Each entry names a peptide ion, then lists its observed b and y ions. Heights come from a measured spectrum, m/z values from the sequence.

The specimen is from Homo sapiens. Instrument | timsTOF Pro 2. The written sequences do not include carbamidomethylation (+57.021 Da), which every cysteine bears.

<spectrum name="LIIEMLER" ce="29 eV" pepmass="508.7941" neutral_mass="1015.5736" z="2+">
<x>227.175 304.162 340.259 417.246 469.302 548.286 677.329 790.413 903.497</x>
<ab>6 13 8 1 7 27 58 100 21</ab>
<assignment>"b2" "y2" "b3" "y3" "b4" "y4" "y5" "y6" "y7"</assignment>
</spectrum>

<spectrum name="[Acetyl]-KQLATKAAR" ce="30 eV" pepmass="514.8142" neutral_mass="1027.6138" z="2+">
<x>246.156 299.171 317.193 412.255 445.288 483.293 546.336 584.340 617.373 712.435 730.457 783.472 854.509 858.516</x>
<ab>48 33 100 16 15 4 20 17 27 56 36 35 53 18</ab>
<assignment>"y2" "b2" "y3" "b3" "y4" "b4" "y5" "b5" "y6" "b6" "y7" "b7" "b8" "y8"</assignment>
</spectrum>

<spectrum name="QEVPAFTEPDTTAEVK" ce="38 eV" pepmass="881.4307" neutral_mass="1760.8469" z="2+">
<x>258.108 357.177 446.261 672.335 763.383 860.436 902.425 1090.526 1237.595 1405.685</x>
<ab>31 58 97 72 83 69 41 89 100 58</ab>
<assignment>"b2" "b3" "y4" "b6" "y7" "y8" "b8" "y10" "y11" "y13"</assignment>
</spectrum>

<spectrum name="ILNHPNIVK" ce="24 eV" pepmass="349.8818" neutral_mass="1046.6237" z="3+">
<x>246.181 341.218 354.214 473.308 570.361 689.373 707.420 821.463</x>
<ab>45 62 41 49 100 48 34 10</ab>
<assignment>"y2" "b3" "y6^2" "y4" "y5" "b6" "y6" "y7"</assignment>
</spectrum>

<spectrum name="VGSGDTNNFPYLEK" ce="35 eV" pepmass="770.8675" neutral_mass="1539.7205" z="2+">
<x>276.155 301.151 389.239 416.178 517.225 552.303 631.268 649.356 745.311 796.424 892.380 910.467 1024.510 1125.557 1152.496 1240.584 1265.580 1297.606 1384.638 1394.622 1441.659</x>
<ab>19 25 9 11 16 33 5 100 6 15 31 17 23 14 11 5 4 7 20 9 9</ab>
<assignment>"y2" "b4" "y3" "b5" "b6" "y4" "b7" "y5" "b8" "y6" "b9" "y7" "y8" "y9" "b11" "y10" "b12" "y11" "y12" "b13" "y13"</assignment>
</spectrum>

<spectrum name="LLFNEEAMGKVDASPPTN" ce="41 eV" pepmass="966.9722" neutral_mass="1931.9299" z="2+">
<x>428.214 701.310 746.372 800.378 817.409 1005.471 1116.535 1133.566 1445.658</x>
<ab>28 43 44 100 44 7 57 13 24</ab>
<assignment>"y4" "y7" "b6" "y8" "b7" "b9" "y11" "b10" "y14"</assignment>
</spectrum>

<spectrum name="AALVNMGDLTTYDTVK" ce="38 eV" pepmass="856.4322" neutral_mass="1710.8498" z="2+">
<x>246.181 256.166 347.229 355.234 462.256 469.277 600.317 625.319 657.339 726.367 772.366 827.415 885.450 940.499 986.498 1055.526 1112.547 1243.588 1250.609 1357.630 1456.699</x>
<ab>6 98 31 46 22 11 24 100 18 14 32 31 22 17 11 34 28 19 33 11 12</ab>
<assignment>"y2" "b3" "y3" "b4" "y4" "b5" "b6" "y5" "b7" "y6" "b8" "y7" "b9" "y8" "b10" "y9" "y10" "y11" "b12" "y12" "y13"</assignment>
</spectrum>

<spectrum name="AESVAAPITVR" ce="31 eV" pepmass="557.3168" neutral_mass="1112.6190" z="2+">
<x>201.087 288.119 375.235 387.187 458.225 488.319 529.262 585.372 656.409 727.446 739.398 826.515 840.446 913.547 1042.589</x>
<ab>14 25 11 13 23 17 7 37 71 100 8 32 4 39 8</ab>
<assignment>"b2" "b3" "y3" "b4" "b5" "y4" "b6" "y5" "y6" "y7" "b8" "y8" "b9" "y9" "y10"</assignment>
</spectrum>